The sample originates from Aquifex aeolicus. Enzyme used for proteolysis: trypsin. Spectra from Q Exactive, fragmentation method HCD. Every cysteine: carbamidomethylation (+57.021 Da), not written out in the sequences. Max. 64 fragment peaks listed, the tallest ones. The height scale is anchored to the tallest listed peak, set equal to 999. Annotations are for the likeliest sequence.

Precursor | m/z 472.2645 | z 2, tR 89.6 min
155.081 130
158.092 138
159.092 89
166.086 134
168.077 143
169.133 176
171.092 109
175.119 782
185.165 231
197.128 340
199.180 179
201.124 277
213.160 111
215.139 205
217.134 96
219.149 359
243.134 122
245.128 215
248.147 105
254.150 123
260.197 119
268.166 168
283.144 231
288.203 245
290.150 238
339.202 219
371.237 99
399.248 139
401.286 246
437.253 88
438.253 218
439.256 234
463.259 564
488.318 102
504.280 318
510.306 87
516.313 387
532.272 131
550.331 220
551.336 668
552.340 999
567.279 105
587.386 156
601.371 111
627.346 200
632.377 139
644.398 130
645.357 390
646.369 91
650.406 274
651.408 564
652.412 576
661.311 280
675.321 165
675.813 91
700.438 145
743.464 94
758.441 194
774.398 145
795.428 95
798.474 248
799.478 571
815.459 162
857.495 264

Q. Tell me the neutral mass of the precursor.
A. 942.514 Da = 2 × (m/z − 1.00728).

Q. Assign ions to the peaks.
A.
175.12 → y1
288.20 → y2
401.29 → y3
516.31 → y4
645.36 → y5
758.44 → y6
815.46 → y7
627.35 → y5-H2O
168.08 → b2-H2O
158.09 → a2
463.26 → precursor-H2O 2+

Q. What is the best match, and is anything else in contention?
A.
1) QGLEDIIR	near certain, 99%

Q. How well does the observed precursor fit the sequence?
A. The calculated m/z comes out at 472.2640, for an error of +1.1 ppm.

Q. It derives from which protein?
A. Iron-sulfur cluster carrier protein (mrp, O66946), residues 47 to 54.

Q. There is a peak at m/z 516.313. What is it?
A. The identity of the m/z 516.313 peak is y4: the last 4 residues (DIIR), charge 1+.